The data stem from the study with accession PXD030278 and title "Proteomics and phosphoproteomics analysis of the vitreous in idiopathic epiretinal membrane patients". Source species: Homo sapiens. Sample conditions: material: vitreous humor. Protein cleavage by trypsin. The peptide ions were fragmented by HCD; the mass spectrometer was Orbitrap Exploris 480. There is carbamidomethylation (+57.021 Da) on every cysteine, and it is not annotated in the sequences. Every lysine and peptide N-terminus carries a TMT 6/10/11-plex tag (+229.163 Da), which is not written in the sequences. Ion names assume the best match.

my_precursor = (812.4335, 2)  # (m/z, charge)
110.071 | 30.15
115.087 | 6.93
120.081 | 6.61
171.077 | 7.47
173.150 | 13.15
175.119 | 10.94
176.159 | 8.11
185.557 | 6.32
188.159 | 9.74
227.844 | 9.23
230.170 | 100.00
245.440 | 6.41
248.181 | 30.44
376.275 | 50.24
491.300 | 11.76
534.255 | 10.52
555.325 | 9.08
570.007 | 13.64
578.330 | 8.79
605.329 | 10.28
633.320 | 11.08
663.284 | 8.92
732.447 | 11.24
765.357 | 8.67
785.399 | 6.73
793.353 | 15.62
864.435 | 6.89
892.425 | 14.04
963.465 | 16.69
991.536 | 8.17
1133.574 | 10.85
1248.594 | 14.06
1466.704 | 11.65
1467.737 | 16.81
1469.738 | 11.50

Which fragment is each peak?
mz,ion
376.28,y1
491.30,y2
732.45,y5
991.54,y7
534.26,b3
633.32,b4
793.35,b5
892.43,b6
963.47,b7
1133.57,b9
1248.59,b10
605.33,a4
765.36,a5
230.17,cleaved tag

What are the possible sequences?
GSCVCVAAVDK
Reliability: secure

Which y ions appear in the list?
y1, y2, y5 and y7.

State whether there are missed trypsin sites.
No, none.

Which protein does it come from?
C3 and PZP-like alpha-2-macroglobulin domain-containing protein 8 (CPAMD8, Q8IZJ3), residues 611 to 621.